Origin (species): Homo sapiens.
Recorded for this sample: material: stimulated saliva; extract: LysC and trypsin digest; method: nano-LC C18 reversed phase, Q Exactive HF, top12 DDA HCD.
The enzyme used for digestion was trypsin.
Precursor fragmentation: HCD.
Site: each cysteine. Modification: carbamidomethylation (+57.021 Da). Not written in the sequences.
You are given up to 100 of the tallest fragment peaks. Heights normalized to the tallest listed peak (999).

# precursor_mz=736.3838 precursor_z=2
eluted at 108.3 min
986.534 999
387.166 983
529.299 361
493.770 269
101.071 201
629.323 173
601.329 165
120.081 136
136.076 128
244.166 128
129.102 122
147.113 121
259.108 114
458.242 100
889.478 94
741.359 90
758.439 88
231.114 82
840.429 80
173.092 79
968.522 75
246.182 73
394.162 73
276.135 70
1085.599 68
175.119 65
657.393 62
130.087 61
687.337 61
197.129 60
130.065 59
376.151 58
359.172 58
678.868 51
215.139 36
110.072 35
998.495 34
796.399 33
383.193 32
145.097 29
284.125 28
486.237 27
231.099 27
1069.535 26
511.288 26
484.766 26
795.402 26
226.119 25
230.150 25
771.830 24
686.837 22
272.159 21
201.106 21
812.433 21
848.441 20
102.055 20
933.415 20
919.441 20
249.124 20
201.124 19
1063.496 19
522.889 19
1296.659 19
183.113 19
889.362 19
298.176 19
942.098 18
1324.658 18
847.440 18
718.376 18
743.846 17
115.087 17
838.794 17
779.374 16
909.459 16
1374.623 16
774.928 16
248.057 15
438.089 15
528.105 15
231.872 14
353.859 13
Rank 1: [Gln->pyro-Glu]-QFQVPMTKPGEVK (confident)
Mods: cyclisation to pyroglutamate on the N-terminus
Elemental formula: C67H106N16O19S
Monoisotopic mass: 1470.7541 Da
Mass error: -0.7 ppm
Share of listed intensity explained: 68%
From protein: Ferroxidase HEPHL1 (HEPHL1, Q6MZM0)
Residues: 850-862
Neutral mass: 1470.753 Da
What each peak is: 101.071 is immonium Q; 102.055 is immonium E; 120.081 is immonium F; 129.102 is y1-H2O; 130.087 is y1-NH3; 147.113 is y1; 197.129 is int(VP); 230.150 is int(TK); 231.114 is a2; 246.182 is y2; 259.108 is b2; 276.135 is int(FQ); 284.125 is int(PGE); 359.172 is a3; 383.193 is int(PGEV); 387.166 is b3; 458.242 is a4; 484.766 is y9-H2O 2+; 486.237 is b4; 493.770 is y9 2+; 511.288 is y5-H2O; 529.299 is y5; 657.393 is y6; 758.439 is y7; 889.478 is y8; 968.522 is y9-H2O; 986.534 is y9; 1085.599 is y10